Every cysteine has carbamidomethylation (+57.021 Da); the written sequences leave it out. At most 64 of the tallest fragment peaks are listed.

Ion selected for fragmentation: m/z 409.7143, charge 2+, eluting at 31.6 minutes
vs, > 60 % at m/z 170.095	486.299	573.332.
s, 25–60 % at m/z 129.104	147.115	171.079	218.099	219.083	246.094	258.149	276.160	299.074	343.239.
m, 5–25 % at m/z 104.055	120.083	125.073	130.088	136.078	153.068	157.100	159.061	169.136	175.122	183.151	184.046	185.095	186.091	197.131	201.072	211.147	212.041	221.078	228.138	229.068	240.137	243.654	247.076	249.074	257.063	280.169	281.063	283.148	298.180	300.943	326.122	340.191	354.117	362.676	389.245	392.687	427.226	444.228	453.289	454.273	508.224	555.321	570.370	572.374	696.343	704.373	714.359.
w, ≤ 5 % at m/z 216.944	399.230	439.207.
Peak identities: {"y1": 147.115, "y2": 276.160, "y3": 389.245, "y4": 486.299, "y4(2+)": 243.654, "y5": 573.332, "y6": 704.373, "b2": 246.094, "y1-H2O": 129.104, "y1-NH3": 130.088, "y2-H2O": 258.149, "y5-H2O": 555.321, "b2-NH3": 229.068, "a2": 218.099, "internal SP-CO": 157.100, "internal PL-CO": 183.151, "internal SP": 185.095, "internal MS-H2O": 201.072, "internal PL": 211.147, "internal MS": 219.083, "internal SPL-H2O": 280.169, "internal SPL": 298.180, "internal PLE": 340.191, "internal SPLE": 427.226, "imm. M": 104.055}
Hits:
* NMSPLEK	99%
Chemical formula: C34H59N9O12S
Share of listed intensity explained: 55%
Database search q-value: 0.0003
Protein: bis(5'-nucleosyl)-tetraphosphatase (symmetrical) (yqeK, A0A1D2LGG1)
Observed mass: 817.414 Da

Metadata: Experimental condition: material: bacterial cells; medium: meat simulation medium; time: exponential growth phase. Proteins were proteolysed with trypsin. Acquired on Q Exactive HF-X with HCD.